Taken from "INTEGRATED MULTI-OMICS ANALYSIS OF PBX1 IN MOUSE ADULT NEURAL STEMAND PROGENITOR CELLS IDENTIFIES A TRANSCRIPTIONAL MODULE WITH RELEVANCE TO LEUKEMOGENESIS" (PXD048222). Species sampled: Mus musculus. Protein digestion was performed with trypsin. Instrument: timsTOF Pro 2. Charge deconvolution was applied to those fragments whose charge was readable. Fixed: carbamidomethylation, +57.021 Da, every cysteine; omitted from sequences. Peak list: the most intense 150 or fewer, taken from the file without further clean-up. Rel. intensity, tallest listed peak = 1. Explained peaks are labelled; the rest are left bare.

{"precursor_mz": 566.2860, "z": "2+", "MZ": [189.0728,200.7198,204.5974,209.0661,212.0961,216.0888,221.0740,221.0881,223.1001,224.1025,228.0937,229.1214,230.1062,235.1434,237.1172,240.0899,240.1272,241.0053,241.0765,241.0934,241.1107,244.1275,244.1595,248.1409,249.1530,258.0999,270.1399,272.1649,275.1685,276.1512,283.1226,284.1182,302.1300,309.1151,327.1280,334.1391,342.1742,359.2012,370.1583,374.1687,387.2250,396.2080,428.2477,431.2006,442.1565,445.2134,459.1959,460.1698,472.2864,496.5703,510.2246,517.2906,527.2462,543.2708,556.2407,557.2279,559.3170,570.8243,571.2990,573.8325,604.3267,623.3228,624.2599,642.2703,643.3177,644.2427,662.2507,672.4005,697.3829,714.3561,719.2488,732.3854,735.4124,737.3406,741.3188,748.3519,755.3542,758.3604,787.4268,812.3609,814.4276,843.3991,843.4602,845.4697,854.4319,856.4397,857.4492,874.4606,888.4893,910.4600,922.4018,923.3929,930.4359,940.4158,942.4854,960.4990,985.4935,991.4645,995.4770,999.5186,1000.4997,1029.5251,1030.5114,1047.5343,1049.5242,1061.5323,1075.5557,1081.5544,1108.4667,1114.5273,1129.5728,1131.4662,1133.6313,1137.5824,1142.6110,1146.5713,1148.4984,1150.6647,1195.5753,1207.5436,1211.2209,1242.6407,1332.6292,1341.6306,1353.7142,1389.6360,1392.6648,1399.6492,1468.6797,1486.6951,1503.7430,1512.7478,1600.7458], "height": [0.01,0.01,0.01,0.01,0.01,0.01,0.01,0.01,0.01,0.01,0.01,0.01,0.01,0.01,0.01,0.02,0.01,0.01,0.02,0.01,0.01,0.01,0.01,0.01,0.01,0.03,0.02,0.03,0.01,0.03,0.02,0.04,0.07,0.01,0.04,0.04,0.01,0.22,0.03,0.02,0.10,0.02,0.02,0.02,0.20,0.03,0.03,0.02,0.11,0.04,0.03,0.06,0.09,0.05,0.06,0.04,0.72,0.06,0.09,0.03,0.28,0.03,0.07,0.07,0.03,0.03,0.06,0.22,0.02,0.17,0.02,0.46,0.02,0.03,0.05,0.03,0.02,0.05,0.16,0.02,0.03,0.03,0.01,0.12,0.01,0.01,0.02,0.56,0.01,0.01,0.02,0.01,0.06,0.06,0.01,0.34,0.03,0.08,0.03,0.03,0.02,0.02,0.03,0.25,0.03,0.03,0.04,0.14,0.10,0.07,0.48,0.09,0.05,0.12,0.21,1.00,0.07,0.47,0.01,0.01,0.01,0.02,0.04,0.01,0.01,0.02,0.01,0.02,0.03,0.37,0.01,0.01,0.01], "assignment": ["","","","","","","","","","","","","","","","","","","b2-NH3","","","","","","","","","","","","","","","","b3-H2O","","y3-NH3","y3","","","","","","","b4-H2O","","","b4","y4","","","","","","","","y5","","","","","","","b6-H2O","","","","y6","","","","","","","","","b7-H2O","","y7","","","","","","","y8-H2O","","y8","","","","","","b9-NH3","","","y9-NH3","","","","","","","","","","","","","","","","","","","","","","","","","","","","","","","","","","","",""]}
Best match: EQSDISISPR
Chance of being right: 99%
Elemental formula: C46H78N14O19; Calculated mass: 1130.5568 Da; Error: +0.6 ppm; Explained intensity: 25%; Species: Mus musculus; Observed mass: 1130.557 Da